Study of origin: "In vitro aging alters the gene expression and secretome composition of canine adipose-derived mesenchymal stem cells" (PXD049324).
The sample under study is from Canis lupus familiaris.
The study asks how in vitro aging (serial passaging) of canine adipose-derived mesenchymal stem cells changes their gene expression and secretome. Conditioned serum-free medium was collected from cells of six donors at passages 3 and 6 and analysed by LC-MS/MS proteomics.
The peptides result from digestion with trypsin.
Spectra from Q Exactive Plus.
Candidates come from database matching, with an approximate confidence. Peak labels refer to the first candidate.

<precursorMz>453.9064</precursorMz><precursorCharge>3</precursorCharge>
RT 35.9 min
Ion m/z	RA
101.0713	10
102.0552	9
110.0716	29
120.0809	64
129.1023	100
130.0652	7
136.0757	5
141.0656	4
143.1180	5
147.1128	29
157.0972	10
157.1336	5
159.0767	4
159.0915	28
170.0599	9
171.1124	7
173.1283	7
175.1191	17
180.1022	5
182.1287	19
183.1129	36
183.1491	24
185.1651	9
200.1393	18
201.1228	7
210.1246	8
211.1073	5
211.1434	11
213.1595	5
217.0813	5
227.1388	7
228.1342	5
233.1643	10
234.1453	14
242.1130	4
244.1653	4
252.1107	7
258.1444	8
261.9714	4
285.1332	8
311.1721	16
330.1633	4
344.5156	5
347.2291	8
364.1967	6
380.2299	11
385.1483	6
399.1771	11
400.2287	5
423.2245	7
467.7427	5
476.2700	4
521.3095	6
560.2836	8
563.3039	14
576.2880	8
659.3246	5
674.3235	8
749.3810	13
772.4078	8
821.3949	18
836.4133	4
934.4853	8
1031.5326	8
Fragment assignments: y1 +K = 147.1128, y3 +FE = 423.2245, y4 +H = 560.2836, y5 +N = 674.3235, y6 +F = 821.3949, y7 +L = 934.4853, y7²⁺ = 467.7427, y8 +P = 1031.5326, y8³⁺ = 344.5156, b2 +QV = 228.1342, y1-H2O = 129.1023, y2-H2O = 258.1444, b2-H2O = 210.1246, b2-NH3 = 211.1073, b3-H2O = 311.1721, b5-H2O = 521.3095, a1 = 101.0713, a2 = 200.1393, FNH internal = 399.1771, immonium E = 102.0552, immonium H = 110.0716, immonium F = 120.0809
What it could be:
1. QVTPLFNHFEK - 99%
Mods: none; Calculated mass: 1358.6983 Da; Error: -0.7 ppm; Cleavages seen: 8 of 10; Source protein: Aminopeptidase N (ANPEP, P79143); Location: 733-743